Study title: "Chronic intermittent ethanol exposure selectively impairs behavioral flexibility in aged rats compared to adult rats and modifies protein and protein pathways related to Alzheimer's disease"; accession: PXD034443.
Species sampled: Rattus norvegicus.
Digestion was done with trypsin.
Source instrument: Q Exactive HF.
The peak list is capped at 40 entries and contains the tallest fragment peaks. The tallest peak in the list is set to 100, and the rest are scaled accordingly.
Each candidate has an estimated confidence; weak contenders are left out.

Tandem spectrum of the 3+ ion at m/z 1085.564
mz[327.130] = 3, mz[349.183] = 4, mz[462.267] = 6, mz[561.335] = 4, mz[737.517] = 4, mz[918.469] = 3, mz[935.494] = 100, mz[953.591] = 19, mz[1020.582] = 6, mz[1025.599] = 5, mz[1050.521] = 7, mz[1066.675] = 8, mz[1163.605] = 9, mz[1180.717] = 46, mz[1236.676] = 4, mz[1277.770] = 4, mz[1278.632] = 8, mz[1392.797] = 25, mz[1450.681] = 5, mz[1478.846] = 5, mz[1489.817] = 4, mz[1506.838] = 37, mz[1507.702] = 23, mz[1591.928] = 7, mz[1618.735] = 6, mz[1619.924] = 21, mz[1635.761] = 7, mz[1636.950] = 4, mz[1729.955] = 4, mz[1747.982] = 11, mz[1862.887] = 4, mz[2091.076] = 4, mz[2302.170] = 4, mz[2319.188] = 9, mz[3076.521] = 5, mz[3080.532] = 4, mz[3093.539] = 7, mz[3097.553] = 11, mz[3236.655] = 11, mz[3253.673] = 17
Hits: {"[+304.2071]-K[+304.2071]TDLNPDNLQGGDDLDPNYVLSSR": 0.99}
Bond coverage: 17 of 23 | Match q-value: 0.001 | From protein: Creatine kinase B-type (Ckb, P07335) | Protein's organism: Rattus norvegicus | Precursor neutral mass: 3253.670 Da | Specificity: one end was not made by the enzyme | Residues the ladder does not order: T2-D3, G12-D13, P17-Y19, S22-R24
Identified fragments: 935.494 (y8), 1180.717 (b5), 1506.838 (b8), 1392.797 (b7), 1507.702 (y14), 1619.924 (b9), 953.591 (b3), 1747.982 (b10), 1163.605 (y10), 1066.675 (b4), 1278.632 (y11), 1050.521 (y9), 1635.761 (y15), 1591.928 (a9), 462.267 (y4), 1618.735 (y15-NH3), 1450.681 (y13), 1478.846 (a8), 1489.817 (b8-NH3), 561.335 (y5), 2302.170 (b16-H2O), 1862.887 (y17), 349.183 (y3), 1277.770 (b6), 737.517 (b1), 327.130 (int. NPD), 918.469 (y8-NH3)